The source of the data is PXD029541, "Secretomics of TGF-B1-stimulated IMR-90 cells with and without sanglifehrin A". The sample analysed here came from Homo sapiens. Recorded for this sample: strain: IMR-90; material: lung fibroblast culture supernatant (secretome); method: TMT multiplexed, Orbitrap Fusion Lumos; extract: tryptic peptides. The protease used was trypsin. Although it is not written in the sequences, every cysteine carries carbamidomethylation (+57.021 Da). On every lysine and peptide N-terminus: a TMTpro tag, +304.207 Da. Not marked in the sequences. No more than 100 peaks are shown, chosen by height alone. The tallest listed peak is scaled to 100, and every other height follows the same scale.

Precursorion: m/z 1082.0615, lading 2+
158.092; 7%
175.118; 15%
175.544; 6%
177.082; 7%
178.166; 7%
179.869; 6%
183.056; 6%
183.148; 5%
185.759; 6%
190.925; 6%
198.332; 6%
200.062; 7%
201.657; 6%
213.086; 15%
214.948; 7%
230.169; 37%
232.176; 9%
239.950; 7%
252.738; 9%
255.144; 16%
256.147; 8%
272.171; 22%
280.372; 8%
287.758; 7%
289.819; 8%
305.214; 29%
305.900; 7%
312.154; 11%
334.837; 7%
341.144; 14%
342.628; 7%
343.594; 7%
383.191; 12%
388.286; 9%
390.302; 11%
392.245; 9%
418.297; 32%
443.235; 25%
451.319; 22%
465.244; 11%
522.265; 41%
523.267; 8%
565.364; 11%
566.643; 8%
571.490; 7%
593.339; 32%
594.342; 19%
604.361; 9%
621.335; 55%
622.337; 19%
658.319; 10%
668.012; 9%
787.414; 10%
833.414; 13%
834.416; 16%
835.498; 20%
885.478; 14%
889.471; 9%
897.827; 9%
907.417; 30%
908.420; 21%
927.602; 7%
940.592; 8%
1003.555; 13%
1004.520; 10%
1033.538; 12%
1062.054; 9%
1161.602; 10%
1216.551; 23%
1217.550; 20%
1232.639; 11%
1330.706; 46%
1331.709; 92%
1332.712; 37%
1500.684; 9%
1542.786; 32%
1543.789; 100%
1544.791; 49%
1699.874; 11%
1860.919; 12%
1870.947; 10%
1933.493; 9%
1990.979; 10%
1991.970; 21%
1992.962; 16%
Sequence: CGVPDVAQFVLTEGNPR [very strong, 99%]
Elemental formula: C88[13C]7H152N24[15N]2O29S
Monoisotopic mass: 2162.1115 Da
Mass error: -1.4 ppm
Explained intensity: 31%
Bond coverage: 8 of 16
Protein's organism: Homo sapiens
Neutral mass: 2162.108 Da
Stretches of unproven order: P4-D5, V6-F9, V10-E13, G14-N15
Peak labels:
ion	m/z
y1-NH3	158.092
y1	175.118
y2-NH3	255.144
y2	272.171
tag ion	305.214
int(VPD)	312.154
int(PDVA)	383.191
y4	443.235
b1	465.244
b2	522.265
b2 M+1	523.267
a3	593.339
a3 M+1	594.342
b3	621.335
b3 M+1	622.337
int(PDVAQF)	658.319
b5	833.414
y8	885.478
y12	1330.706
y14	1542.786